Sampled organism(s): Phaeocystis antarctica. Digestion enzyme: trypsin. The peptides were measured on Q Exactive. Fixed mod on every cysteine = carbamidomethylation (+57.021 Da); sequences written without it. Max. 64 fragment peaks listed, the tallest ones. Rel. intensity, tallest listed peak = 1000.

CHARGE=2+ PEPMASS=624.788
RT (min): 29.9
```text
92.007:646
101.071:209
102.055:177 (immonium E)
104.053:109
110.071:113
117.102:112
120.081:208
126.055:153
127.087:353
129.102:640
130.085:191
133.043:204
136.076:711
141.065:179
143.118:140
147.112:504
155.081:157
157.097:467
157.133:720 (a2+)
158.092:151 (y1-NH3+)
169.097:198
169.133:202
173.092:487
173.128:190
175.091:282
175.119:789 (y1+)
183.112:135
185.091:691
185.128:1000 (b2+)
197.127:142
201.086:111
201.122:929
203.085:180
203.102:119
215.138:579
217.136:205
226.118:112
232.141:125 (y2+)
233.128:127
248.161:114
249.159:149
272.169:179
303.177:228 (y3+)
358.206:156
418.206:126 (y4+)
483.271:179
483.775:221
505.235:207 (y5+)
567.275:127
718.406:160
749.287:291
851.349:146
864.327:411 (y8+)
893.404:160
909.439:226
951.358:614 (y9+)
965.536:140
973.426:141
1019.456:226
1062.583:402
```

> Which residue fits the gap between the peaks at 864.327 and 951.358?
Subtraction gives 87.031, which matches the residue mass of serine (S) (87.032).

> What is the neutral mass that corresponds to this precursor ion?
1247.561 Da = 2 × (m/z − 1.00728).

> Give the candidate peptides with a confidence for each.
LALSDDESDAGR
Estimated confidence: 99%
Alternative assignments: none in contention

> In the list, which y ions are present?
y1, y2, y3, y4, y5, y8 and y9.